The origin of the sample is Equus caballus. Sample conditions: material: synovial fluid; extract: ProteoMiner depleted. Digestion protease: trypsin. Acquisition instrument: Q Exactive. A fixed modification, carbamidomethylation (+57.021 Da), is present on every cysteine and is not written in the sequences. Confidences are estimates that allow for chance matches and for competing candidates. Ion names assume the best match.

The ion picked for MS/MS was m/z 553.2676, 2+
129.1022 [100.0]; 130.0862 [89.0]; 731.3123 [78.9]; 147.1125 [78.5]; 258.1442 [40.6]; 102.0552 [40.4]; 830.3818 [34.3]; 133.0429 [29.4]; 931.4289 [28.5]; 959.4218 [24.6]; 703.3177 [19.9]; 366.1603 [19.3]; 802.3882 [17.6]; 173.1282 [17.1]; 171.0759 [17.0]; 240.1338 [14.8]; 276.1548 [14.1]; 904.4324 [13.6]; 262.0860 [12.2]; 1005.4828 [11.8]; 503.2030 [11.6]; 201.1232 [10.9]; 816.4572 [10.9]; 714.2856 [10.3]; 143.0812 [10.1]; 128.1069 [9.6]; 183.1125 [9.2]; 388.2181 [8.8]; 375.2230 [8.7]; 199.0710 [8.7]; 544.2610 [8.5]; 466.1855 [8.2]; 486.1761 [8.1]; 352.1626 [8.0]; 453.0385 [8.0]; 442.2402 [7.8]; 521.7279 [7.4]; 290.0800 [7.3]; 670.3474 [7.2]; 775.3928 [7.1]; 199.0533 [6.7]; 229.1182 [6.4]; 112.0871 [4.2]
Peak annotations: y1-H2O at 129.1022, y1-NH3 at 130.0862, b6 at 731.3123, y1 at 147.1125, y2-H2O at 258.1442, immonium E at 102.0552, b7 at 830.3818, a1 at 133.0429, a8 at 931.4289, b8 at 959.4218, a6 at 703.3177, b6²⁺ at 366.1603, a7 at 802.3882, y2 at 276.1548, a2 at 262.0860, b4 at 503.2030, internal-VE-CO at 201.1232, y7 at 816.4572, b6-NH3 at 714.2856, y3 at 375.2230, precursor-H2O²⁺ at 544.2610, b4-NH3 at 486.1761, internal-EGRV at 442.2402, b2 at 290.0800, internal-VE at 229.1182, immonium R-NH3 at 112.0871
Call: CEGRVEVEK
ID confidence: 99%
Formula: C44H76N14O17S; Precursor error: -2.5 ppm; Matched intensity: 81%; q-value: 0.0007; Protein: CD5 molecule like (CD5L, A0A9L0TP99); Stretches of unproven order: C1-E2, G3-R4, V5-E6